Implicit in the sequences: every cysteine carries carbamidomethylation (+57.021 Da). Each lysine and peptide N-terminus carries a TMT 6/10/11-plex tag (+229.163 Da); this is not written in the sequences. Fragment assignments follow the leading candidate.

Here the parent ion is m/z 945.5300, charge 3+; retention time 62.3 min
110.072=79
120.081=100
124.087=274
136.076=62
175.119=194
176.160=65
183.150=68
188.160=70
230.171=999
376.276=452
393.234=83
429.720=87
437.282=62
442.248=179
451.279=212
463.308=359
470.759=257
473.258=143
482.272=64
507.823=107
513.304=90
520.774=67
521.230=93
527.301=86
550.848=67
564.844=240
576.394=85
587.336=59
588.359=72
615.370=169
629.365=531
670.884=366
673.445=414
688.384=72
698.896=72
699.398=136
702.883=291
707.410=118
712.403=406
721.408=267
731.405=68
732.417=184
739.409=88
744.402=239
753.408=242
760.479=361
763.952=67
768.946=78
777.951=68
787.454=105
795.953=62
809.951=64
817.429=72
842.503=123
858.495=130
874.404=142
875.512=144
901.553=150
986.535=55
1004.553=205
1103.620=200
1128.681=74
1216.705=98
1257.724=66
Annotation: 230.171: tag ion, 629.365: b7^2, 376.276: y1, 673.445: y4, 760.479: y5, 463.308: y2, 702.883: b8^2, 753.408: b9^2, 564.844: b6^2, 744.402: b9-18^2, 451.279: b4^2, 1004.553: y7, 1103.620: y8, 901.553: b4, 875.512: y6, 707.410: y11-17^2, 507.823: b5^2, 1216.705: y9, 576.394: y3, 1128.681: b6, 1257.724: b7, 809.951: b10^2, 986.535: y7-18
Putative peptide: NKAEINEM[Oxidation]TIIVEDSPLSK
Match confidence: 0.90
PTMs: oxidation on M8; Molecular formula: C115[13C]12H215N26[15N]3O40S; Precursor mass error: -1.2 ppm; Explained intensity: 53%; Cleavages seen: 15 of 18; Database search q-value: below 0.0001; From protein: Kelch-like protein 31 (Klhl31, Q8BWA5); Protein positions: 11-29

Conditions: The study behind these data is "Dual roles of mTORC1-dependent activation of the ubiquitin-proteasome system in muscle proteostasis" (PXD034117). Taxon: Mus musculus. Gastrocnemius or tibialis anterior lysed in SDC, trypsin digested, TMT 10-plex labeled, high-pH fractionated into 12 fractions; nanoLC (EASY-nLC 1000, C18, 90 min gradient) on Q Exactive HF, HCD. Experimental condition: material: skeletal muscle. Digestion was done with trypsin. Analysis was carried out on Q Exactive HF.